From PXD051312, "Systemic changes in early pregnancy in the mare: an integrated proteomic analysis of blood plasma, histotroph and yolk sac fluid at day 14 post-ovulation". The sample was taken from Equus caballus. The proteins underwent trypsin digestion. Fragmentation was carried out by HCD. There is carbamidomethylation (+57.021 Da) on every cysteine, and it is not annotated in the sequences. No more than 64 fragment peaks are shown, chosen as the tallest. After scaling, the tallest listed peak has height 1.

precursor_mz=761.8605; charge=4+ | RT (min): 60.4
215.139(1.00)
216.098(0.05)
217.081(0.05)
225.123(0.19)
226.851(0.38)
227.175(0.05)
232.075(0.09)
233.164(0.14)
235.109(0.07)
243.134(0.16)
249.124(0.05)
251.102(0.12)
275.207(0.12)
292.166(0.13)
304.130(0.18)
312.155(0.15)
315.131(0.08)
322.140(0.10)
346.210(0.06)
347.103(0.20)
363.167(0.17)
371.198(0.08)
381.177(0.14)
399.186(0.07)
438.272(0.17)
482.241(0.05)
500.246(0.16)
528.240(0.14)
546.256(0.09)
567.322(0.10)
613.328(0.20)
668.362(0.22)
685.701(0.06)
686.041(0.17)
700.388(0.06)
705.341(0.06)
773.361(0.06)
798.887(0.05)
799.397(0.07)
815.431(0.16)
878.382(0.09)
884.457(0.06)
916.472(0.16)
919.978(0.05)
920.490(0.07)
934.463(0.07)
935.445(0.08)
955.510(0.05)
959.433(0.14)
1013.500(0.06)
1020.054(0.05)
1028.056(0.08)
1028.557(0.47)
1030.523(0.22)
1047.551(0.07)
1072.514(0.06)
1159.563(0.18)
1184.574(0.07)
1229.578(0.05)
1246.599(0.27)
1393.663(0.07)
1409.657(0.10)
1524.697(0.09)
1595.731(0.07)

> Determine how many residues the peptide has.
Residues: 26.

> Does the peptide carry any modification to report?
Modifications to report: none.

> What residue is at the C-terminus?
K (lysine).

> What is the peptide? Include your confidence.
#1 ELSSFIGKGQELCADYSENTFTEYKK (0.99)

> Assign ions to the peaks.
{"a2": 215.139, "int(NT)": 216.098, "int(SE)": 217.081, "b2-H2O": 225.123, "int(CA)": 232.075, "int(SF)": 235.109, "b2": 243.134, "int(TF)": 249.124, "int(YS)": 251.102, "y2": 275.207, "int(YK)": 292.166, "int(SSF-H2O)": 304.130, "b3-H2O": 312.155, "int(GQE)": 315.131, "int(SSF)": 322.140, "int(CAD)": 347.103, "int(NTF)": 363.167, "b4-H2O": 399.186, "y3": 438.272, "b5-H2O": 546.256, "y4": 567.322, "y5": 668.362, "y11^2": 705.341, "y6": 815.431, "y14^2": 878.382, "y7": 916.472, "y8-NH3": 1013.500, "y8": 1030.523, "b10": 1047.551, "y9": 1159.563, "y10-NH3": 1229.578, "y10": 1246.599, "y11": 1409.657, "y12": 1524.697, "y13": 1595.731}